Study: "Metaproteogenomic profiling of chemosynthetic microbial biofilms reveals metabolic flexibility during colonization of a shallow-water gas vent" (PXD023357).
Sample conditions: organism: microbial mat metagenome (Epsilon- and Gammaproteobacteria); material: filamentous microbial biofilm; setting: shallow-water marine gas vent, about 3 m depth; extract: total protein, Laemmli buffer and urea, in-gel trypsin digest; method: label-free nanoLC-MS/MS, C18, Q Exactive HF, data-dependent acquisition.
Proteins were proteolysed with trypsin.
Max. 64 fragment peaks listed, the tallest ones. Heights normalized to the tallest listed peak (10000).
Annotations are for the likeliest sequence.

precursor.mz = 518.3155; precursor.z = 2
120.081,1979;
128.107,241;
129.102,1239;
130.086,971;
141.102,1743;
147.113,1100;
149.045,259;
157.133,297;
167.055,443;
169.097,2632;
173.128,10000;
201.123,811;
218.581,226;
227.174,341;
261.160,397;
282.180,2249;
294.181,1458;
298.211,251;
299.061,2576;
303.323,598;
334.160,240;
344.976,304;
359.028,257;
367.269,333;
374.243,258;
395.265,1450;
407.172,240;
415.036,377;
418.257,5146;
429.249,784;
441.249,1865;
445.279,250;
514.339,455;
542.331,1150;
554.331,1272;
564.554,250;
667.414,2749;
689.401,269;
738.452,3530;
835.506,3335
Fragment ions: 120.081 (immonium F) | 129.102 (y1-H2O) | 130.086 (y1-NH3) | 141.102 (internal PA-CO) | 147.113 (y1) | 169.097 (internal PA) | 173.128 (a2) | 201.123 (b2) | 227.174 (internal IL) | 261.160 (internal LF) | 282.180 (internal IPA) | 294.181 (y2) | 298.211 (internal AIL) | 374.243 (internal ILF) | 395.265 (internal IPAI) | 418.257 (y7^2+) | 441.249 (y3) | 445.279 (internal AILF) | 542.331 (internal PAILF) | 554.331 (y4) | 667.414 (y5) | 689.401 (internal PAILFF) | 738.452 (y6) | 835.506 (y7)
Proposed peptide: SIPAILFFK
Confidence: very strong, 99%
Other possibilities: none close
Mods: none; Elemental formula: C53H82N10O11; Mass error: -0.0 ppm; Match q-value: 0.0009; Observed mass: 1034.616 Da; Order not shown by the fragments: S1-I2